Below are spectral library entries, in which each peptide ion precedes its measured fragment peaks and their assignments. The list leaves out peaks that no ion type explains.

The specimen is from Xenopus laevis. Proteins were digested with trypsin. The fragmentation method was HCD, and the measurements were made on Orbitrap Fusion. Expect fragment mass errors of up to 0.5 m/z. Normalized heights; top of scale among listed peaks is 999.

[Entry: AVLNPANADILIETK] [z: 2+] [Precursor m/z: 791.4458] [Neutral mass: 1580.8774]
Ion m/z | abundance | assignment
---: | ---: | ---:
1184.61 | 999 | y11
1185.49 | 761 | y11 M+1
129.11 | 684 | y1-H2O
171.02 | 465 | b2
143.07 | 429 | a2
592.69 | 404 | y11++
1298.85 | 359 | y12
1087.50 | 332 | y10
603.35 | 316 | y5
650.31 | 284 | y12++
1016.56 | 252 | y9
566.28 | 249 | b6
//
Chance of being right: 0.99

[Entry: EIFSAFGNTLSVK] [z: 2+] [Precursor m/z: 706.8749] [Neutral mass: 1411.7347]
Ion m/z | abundance | assignment
---: | ---: | ---:
215.06 | 999 | a2
865.30 | 591 | y8
1023.46 | 395 | y10
243.05 | 391 | b2
718.28 | 355 | y7
1170.49 | 346 | y11
1171.51 | 280 | y11 M+1
936.47 | 273 | y9
1024.39 | 261 | y10 M+1
120.16 | 230 | imm(F)
719.32 | 180 | y7 M+1
129.07 | 145 | y1-H2O
333.11 | 141 | y3
146.99 | 126 | y1
459.12 | 104 | b4-H2O
372.15 | 89 | b3-H2O
547.20 | 88 | y5
1005.47 | 83 | y10-H2O
661.22 | 81 | y6
446.27 | 76 | y4
1153.55 | 58 | y11-NH3
512.16 | 58 | y10++
//
Chance of being right: 0.99

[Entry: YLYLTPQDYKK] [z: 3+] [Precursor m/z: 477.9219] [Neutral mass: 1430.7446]
Ion m/z | abundance | assignment
---: | ---: | ---:
136.02 | 999 | imm(Y)
249.11 | 566 | a2
277.08 | 247 | b2
778.27 | 221 | y6
129.08 | 178 | y1-H2O or y2-H2O++
389.80 | 149 | y6++
779.28 | 135 | y6 M+1
879.36 | 131 | y7 or b7
147.12 | 76 | y1
341.12 | 66 | y5++
438.14 | 49 | y3
992.46 | 46 | y8
664.23 | 34 | y5-NH3
681.25 | 31 | y5
569.32 | 27 | y9-H2O++
578.26 | 25 | y9++
//
Chance of being right: 0.99

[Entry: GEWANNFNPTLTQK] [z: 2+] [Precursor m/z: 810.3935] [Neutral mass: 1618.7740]
Ion m/z | abundance | assignment
---: | ---: | ---:
159.05 | 999 | imm(W)
687.36 | 607 | y6
129.09 | 398 | y1-H2O
376.13 | 356 | y3
1176.47 | 294 | y10
948.32 | 270 | y8
187.11 | 244 | b2
147.06 | 237 | y1
258.09 | 233 | y2-NH3
373.05 | 221 | b3
1062.46 | 198 | y9
688.36 | 185 | y6 M+1
489.12 | 157 | y4
1177.50 | 153 | y10 M+1
444.12 | 140 | b4
//
Chance of being right: 0.99